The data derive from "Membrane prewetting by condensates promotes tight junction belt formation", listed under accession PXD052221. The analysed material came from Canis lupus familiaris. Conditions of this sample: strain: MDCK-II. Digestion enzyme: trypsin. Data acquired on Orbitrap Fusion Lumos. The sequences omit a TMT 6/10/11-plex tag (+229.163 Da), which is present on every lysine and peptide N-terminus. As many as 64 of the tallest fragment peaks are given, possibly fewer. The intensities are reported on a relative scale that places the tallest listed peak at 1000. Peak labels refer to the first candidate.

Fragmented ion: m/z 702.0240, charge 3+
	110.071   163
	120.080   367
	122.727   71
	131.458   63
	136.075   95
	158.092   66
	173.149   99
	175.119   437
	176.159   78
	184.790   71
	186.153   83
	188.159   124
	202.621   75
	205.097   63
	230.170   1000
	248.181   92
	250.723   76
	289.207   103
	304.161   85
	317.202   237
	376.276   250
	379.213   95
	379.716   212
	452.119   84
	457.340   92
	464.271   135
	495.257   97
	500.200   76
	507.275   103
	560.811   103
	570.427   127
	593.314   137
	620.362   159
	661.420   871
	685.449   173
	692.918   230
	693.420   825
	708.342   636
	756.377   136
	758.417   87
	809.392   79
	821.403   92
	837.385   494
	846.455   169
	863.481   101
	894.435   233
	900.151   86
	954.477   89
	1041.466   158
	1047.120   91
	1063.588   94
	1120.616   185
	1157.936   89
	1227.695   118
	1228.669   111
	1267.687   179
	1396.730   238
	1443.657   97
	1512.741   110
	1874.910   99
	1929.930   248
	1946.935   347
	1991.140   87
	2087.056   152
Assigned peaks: {"y1+": 175.12, "y2+": 304.16, "y3+": 661.42, "y5+": 863.48, "y7+": 1063.59, "y8+": 1120.62, "y8++": 560.81, "y9+": 1267.69, "y10+": 1396.73, "y11++": 756.38, "y13++": 894.44, "b1+": 317.20, "b2+": 464.27, "b3+": 593.31, "b4+": 708.34, "b5+": 837.39, "b7+": 1041.47, "b11+": 1443.66, "b13+": 1929.93, "y1-NH3+": 158.09, "y4-H2O++": 379.72, "y5-NH3+": 846.46, "a1+": 289.21, "a5+": 809.39, "FG internal": 205.10, "imm F": 120.08, "whole tag": 230.17}
Top candidate: SFEDEFGTVSDKER 99%
Precursor error: -1.2 ppm; Explained intensity: 58%; Protein: Crooked neck-like protein 1 (CRNKL1, A0A8C0Z5N9); Protein's organism: Canis lupus